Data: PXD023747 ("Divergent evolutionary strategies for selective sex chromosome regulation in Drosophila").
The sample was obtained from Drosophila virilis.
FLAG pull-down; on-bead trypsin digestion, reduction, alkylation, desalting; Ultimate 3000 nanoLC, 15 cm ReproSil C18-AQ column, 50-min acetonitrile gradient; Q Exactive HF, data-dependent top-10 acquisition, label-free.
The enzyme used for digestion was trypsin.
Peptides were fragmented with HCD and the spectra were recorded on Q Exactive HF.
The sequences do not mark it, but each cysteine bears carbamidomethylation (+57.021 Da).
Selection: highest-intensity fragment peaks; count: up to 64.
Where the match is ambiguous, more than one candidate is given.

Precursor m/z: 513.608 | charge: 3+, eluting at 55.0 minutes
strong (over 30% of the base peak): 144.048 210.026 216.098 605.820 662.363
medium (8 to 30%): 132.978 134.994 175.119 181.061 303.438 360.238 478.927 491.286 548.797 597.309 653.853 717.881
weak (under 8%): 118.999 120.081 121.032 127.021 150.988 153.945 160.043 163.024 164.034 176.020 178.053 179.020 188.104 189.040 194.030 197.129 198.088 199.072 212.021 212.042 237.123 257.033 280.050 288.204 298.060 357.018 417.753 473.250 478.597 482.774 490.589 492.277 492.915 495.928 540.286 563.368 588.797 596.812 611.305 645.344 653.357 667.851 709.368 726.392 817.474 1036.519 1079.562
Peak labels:
175.119,y1
288.204,y2
563.368,y4
360.238,y5²⁺
417.753,y6²⁺
491.286,y7²⁺
548.797,y8²⁺
605.820,y9²⁺
662.363,y10²⁺
726.392,y11²⁺
216.098,b2
817.474,y6-NH3
482.774,y7-NH3²⁺
1079.562,y8-NH3
540.286,y8-NH3²⁺
596.812,y9-H2O²⁺
597.309,y9-NH3²⁺
653.357,y10-H2O²⁺
653.853,y10-NH3²⁺
717.881,y11-NH3²⁺
198.088,b2-H2O
199.072,b2-NH3
188.104,a2
120.081,imm F
Possible peptides:
1. SQLNDFDRFKLR (high, 99%)
PTMs: none
Monoisotopic mass: 1537.8001 Da
Explained intensity: 59%
Bond coverage: 10 of 11
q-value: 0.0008
Precursor neutral mass: 1537.802 Da
Residues the ladder does not order: F9-K10